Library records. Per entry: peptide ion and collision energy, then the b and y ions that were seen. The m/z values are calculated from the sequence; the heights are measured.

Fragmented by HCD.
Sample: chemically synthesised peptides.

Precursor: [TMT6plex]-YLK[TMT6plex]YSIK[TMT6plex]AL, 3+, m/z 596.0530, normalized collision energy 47
(393.234 999) (b(1)); (557.339 390) (b(5)^2+); (506.318 380) (b(2)); (560.397 370) (y(3)); (760.513 220) (y(5));
(432.291 210) (b(3)^2+); (513.823 170) (b(4)^2+); (923.576 140) (y(6)); (613.881 100) (b(6)^2+); (673.481 100) (y(4));
(863.576 80) (b(3)); (640.921 50) (y(7)^2+); (697.463 50) (y(8)^2+); (1026.639 50) (b(4)); (1113.671 50) (b(5));
(132.102 30) (y(1))

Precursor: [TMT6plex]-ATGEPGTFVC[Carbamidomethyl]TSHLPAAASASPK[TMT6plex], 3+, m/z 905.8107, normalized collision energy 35
(473.328 999) (y(2)); (1028.594 689) (y(9)); (588.319 559) (b(4)); (376.276 539) (y(1)); (990.509 340) (b(8));
(1089.578 310) (b(9)); (843.441 290) (b(7)); (560.361 280) (y(3)); (1437.688 190) (b(12)); (718.430 180) (y(5));
(301.207 170) (b(1)); (631.398 170) (y(4)); (844.419 170) (b(14)^2+); (1249.608 130) (b(10)); (1350.656 130) (b(11));
(789.467 120) (y(6)); (860.504 90) (y(7)); (742.393 80) (b(6)); (931.541 80) (y(8)); (402.255 70) (b(2));
(459.276 70) (b(3)); (1141.678 70) (y(10)); (685.372 50) (b(5)); (787.877 50) (b(13)^2+)

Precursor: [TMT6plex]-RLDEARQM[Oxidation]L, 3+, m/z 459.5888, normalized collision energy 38
(307.695 999) (b(3)^2+); (372.216 160) (b(4)^2+); (485.785 130) (b(6)^2+); (193.639 110) (b(1)^2+); (132.102 80) (y(1));
(407.735 70) (b(5)^2+); (250.181 20) (b(2)^2+); (763.377 20) (y(6)); (549.815 10) (b(7)^2+); (634.334 10) (y(5))

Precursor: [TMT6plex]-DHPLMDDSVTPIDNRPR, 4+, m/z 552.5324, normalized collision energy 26
(758.365 999) (y(13)^2+); (482.256 739) (b(2)); (575.958 579) (y(15)^3+); (692.844 509) (y(12)^2+); (346.700 380) (b(4)^2+);
(271.662 260) (y(4)^2+); (577.817 250) (y(10)^2+); (635.331 230) (y(11)^2+); (814.907 140) (y(14)^2+); (412.220 120) (b(5)^2+);
(469.734 110) (b(6)^2+); (290.158 90) (b(3)^2+); (527.247 90) (b(7)^2+); (484.767 80) (y(8)^2+); (542.316 80) (y(4));
(434.243 70) (y(7)^2+); (570.763 70) (b(8)^2+); (534.301 60) (y(9)^2+); (345.197 50) (b(1)); (670.821 50) (b(10)^2+);
(241.632 40) (b(2)^2+); (692.393 40) (b(4)); (175.119 30) (y(1)); (833.403 30) (b(13)^2+); (863.433 30) (y(15)^2+);
(579.309 20) (b(3)); (867.480 20) (y(7)); (620.297 10) (b(9)^2+); (657.343 10) (y(5))

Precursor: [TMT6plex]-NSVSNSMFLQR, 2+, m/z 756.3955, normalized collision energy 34
(175.119 999) (y(1)); (949.461 819) (b(7)); (344.213 739) (b(1)); (431.245 679) (b(2)); (1096.529 679) (b(8));
(982.477 599) (y(8)); (818.421 589) (b(6)); (530.314 529) (b(3)); (1168.578 500) (y(10)); (1209.614 340) (b(9));
(731.389 280) (b(5)); (1081.546 240) (y(9)); (1337.672 230) (b(10)); (617.346 220) (b(4)); (781.403 160) (y(6));
(895.445 160) (y(7)); (563.330 140) (y(4)); (303.178 130) (y(2)); (416.262 130) (y(3)); (694.370 100) (y(5))

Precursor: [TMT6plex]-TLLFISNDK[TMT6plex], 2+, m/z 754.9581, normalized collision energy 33
(376.276 999) (y(1)); (557.386 689) (b(3)); (444.302 589) (b(2)); (692.378 589) (y(4)); (704.454 569) (b(4));
(331.218 440) (b(1)); (952.530 430) (y(6)); (805.462 360) (y(5)); (817.539 350) (b(5)); (1133.640 270) (b(8));
(1065.614 210) (y(7)); (1178.698 150) (y(8)); (605.346 140) (y(3)); (491.303 110) (y(2)); (904.570 80) (b(6));
(1018.613 30) (b(7))